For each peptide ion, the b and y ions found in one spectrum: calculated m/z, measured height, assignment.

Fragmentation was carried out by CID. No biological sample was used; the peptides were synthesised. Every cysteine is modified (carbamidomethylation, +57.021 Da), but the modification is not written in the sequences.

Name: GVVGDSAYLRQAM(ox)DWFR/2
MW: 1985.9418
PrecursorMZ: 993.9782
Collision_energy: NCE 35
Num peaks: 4
508.267 85 y3
749.346 23 b8
780.375 100 y12++
1479.690 62 b14

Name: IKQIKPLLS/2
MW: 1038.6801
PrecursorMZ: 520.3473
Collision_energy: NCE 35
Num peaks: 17
219.134 6 y2
242.186 43 b2
370.245 34 b3
399.758 5 y7++
411.284 10 b7++
429.271 32 y4
463.805 48 y8++
467.826 100 b8++
483.329 43 b4
557.366 25 y5
611.424 23 b5
670.450 41 y6
708.477 2 b6
798.508 99 y7
821.561 16 b7
926.603 1 y8
934.645 8 b8

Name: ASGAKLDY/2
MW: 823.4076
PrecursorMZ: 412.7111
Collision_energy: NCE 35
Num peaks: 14
159.076 25 b2
182.081 23 y1
216.098 1 b3
287.135 4 b4
297.108 5 y2
322.174 1 b7++
333.676 3 y6++
377.193 13 y7++
528.314 6 b6
538.287 8 y4
609.324 6 y5
643.341 40 b7
666.346 100 y6
753.378 10 y7